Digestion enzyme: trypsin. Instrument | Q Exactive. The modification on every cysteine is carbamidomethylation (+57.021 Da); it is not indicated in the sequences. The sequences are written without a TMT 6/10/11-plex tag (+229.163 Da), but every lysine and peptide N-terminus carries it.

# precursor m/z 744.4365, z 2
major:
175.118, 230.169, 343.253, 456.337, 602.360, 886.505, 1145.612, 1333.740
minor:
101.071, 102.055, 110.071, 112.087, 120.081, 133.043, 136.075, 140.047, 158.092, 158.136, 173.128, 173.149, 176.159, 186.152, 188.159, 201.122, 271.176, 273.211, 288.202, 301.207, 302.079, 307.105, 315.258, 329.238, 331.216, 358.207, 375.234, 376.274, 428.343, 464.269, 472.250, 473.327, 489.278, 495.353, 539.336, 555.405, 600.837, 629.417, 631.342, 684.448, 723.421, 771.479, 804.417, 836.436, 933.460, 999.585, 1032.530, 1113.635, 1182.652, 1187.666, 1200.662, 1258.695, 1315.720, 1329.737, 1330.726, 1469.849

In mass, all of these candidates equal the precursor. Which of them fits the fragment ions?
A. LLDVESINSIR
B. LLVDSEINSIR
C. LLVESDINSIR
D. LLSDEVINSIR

C
Matches among the b and y ions: 13 for A, 15 for B, 18 for C and 13 for D.

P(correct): 0.99
Peaks accounted for: 175.118 [y1]; 288.202 [y2]; 375.234 [y3]; 489.278 [y4]; 602.360 [y5]; 804.417 [y7]; 933.460 [y8]; 1032.530 [y9]; 1145.612 [y10]; 343.253 [b1]; 456.337 [b2]; 555.405 [b3]; 684.448 [b4]; 771.479 [b5]; 886.505 [b6]; 999.585 [b7]; 1113.635 [b8]; 1200.662 [b9]; 158.092 [y1-NH3]; 271.176 [y2-NH3]; 358.207 [y3-NH3]; 472.250 [y4-NH3]; 1182.652 [b9-H2O]; 315.258 [a1]; 428.343 [a2]; 173.128 [SI-CO internal]; 201.122 [SI internal]; 102.055 [imm(E)]; 112.087 [imm(R-NH3)]; 230.169 [cleaved tag]